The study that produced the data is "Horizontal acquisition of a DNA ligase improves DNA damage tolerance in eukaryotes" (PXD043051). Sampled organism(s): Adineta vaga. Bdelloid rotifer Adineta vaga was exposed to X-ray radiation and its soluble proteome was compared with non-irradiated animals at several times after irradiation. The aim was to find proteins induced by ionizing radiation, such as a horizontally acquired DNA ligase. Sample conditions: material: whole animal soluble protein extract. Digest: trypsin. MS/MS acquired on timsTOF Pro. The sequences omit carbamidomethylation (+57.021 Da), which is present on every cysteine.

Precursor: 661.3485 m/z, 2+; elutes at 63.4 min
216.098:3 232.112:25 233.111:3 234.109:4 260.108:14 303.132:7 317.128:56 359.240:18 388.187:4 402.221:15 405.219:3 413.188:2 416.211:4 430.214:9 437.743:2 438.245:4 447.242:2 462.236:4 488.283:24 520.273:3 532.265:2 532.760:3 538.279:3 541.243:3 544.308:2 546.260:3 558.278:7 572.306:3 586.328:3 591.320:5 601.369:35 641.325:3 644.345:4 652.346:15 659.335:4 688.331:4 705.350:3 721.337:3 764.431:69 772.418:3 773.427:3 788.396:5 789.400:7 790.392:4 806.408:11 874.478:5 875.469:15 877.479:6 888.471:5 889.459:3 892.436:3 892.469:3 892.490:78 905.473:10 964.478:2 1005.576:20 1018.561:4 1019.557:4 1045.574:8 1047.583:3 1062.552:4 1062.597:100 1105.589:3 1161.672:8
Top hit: CVGIQYLEAIR
Confidence: near certain, 99%
Alternative assignments: none
Molecular formula: C58H96N16O17S
Monoisotopic mass: 1320.6860 Da
Mass error: -2.7 ppm
Matched intensity: 77%
Backbone bonds with an ion: 8 of 10
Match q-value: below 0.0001
Observed mass: 1320.682 Da
Order not shown by the fragments: A9-R11
Labelled peaks:
* 359.240 = y3
* 488.283 = y4
* 601.369 = y5
* 764.431 = y6
* 892.490 = y7
* 1005.576 = y8
* 1062.597 = y9
* 1161.672 = y10
* 260.108 = b2
* 317.128 = b3
* 430.214 = b4
* 558.278 = b5
* 721.337 = b6
* 874.478 = y7-H2O
* 875.469 = y7-NH3
* 437.743 = y7-H2O 2+
* 1045.574 = y9-NH3
* 541.243 = b5-NH3
* 232.112 = a2
* 402.221 = a4
* 652.346 = parent-H2O 2+
* 462.236 = int. GIQY